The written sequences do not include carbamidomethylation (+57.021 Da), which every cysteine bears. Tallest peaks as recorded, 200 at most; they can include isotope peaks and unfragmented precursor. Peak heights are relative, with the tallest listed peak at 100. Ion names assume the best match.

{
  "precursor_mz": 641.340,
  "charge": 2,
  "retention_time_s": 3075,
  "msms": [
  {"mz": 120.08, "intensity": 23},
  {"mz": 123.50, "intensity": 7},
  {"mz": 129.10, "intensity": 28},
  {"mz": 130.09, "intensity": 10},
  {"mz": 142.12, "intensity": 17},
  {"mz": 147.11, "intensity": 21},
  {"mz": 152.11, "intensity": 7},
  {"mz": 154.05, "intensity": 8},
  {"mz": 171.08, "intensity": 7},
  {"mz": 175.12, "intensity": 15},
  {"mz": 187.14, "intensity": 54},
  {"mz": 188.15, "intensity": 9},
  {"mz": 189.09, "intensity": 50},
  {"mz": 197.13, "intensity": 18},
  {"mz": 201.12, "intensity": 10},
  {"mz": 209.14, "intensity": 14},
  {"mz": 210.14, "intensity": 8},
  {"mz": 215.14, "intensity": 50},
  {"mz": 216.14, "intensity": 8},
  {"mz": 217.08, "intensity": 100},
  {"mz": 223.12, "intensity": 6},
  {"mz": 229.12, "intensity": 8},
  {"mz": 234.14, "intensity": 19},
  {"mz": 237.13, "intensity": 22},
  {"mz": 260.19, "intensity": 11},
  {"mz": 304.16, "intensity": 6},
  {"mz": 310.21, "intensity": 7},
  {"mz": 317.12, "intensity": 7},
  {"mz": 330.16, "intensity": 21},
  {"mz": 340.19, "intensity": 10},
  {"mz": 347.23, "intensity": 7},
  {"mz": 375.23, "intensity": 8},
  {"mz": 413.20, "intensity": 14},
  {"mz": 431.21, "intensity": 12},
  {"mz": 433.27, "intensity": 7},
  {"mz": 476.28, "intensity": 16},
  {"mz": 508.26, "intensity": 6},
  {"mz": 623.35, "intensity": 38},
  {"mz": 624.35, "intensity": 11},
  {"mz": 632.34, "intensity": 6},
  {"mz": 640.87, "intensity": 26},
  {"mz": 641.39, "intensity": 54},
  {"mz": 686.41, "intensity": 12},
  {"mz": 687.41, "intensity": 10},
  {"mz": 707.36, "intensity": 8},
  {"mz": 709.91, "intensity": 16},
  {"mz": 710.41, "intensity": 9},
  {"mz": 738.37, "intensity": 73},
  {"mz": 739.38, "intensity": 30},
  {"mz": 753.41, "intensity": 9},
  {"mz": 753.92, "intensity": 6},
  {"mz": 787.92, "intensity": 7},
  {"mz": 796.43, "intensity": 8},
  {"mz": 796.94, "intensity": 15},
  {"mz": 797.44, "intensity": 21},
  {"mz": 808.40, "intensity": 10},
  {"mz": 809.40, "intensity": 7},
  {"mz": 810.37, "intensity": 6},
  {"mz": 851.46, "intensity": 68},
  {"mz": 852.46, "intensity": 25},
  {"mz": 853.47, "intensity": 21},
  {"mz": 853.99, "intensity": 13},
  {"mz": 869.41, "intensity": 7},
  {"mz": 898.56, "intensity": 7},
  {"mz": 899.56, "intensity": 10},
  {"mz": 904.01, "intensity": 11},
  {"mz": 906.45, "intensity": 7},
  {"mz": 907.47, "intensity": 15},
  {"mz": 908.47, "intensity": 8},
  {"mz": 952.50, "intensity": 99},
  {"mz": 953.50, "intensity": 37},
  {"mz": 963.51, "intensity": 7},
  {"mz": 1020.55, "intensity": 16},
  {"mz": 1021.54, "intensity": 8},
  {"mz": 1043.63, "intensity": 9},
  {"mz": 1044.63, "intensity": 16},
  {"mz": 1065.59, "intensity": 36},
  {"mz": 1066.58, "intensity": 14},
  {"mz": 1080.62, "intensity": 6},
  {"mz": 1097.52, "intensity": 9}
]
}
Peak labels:
* 175.12 = y1 +R
* 375.23 = y3 +SL
* 476.28 = y4 +T
* 623.35 = y5 +F
* 738.37 = y6 +D
* 851.46 = y7 +L
* 952.50 = y8 +T
* 1065.59 = y9 +L
* 217.08 = b2 +SE
* 330.16 = b3 +L
* 431.21 = b4 +T
* 413.20 = b4-H2O
* 189.09 = a2
* 632.34 = parent-H2O++
* 187.14 = LT-CO internal
* 197.13 = LT-H2O internal
* 201.12 = SL internal
* 215.14 = LT internal
* 229.12 = LD internal
* 120.08 = F immonium
* 188.15 = LT-CO internal M+1
* 216.14 = LT internal M+1
* 624.35 = y5 M+1
* 739.38 = y6 M+1
* 852.46 = y7 M+1
* 853.47 = y7 M+2
* 953.50 = y8 M+1
* 1066.58 = y9 M+1
Possible identities:
1) SELTLDFTSLR (confidence 0.99)
Modifications: none; Elemental formula: C56H92N14O20; Monoisotopic mass: 1280.6612 Da; Bond coverage: 8 of 10; Source protein: Uncharacterized protein (CELE_T14F9.2, Q22493); Position in protein: 189-199; Measured neutral mass: 1280.665 Da; Stretches of unproven order: S1-E2, S9-L10

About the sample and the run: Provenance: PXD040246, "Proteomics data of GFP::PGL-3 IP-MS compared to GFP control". This one is from Caenorhabditis elegans. Sample conditions: material: embryos; treatment: heat stress (26 °C); extract: GFP-Trap immunoprecipitation. Digestion enzyme: trypsin. Acquired on Orbitrap Exploris 480 with HCD.